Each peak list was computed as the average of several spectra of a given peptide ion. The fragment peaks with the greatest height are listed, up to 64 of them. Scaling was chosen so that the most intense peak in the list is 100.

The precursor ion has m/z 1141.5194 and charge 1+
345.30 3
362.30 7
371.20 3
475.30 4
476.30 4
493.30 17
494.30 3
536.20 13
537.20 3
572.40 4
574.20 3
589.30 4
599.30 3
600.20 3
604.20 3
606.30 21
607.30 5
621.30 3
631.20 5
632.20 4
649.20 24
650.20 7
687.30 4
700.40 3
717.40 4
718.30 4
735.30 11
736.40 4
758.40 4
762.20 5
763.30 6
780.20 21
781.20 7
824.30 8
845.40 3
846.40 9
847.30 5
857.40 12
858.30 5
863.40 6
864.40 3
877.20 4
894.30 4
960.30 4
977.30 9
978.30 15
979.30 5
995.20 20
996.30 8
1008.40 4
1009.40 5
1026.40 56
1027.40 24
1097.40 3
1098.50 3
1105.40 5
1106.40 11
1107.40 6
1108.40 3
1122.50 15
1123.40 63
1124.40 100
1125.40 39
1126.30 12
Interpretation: DYQELMNTK
Certainty: almost certain
Modified residues: none
Elemental formula: C48H76N12O18S
Theoretical neutral mass: 1140.5121 Da
Explained intensity: 63%
Cleavages seen: 6 of 8
Organism: Rattus norvegicus
Interpreted peaks: 493.30 (y4), 494.30 (y4 iso1), 536.20 (b4), 537.20 (b4 iso1), 606.30 (y5), 607.30 (y5 iso1), 649.20 (b5), 650.20 (b5 iso1), 735.30 (y6), 736.40 (y6 iso1), 780.20 (b6), 781.20 (b6 iso1), 846.40 (y7-NH3), 847.30 (y7-NH3 iso1), 977.30 (b8-H2O), 995.20 (b8), 996.30 (b8 iso1), 1026.40 (y8), 1027.40 (y8 iso1), 1123.40 (prec-H2O), 1124.40 (prec-NH3)

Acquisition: Species of origin: Rattus norvegicus. Fragmentation = CID. Fragments were measured at unit resolution, so match them within 0.5 m/z.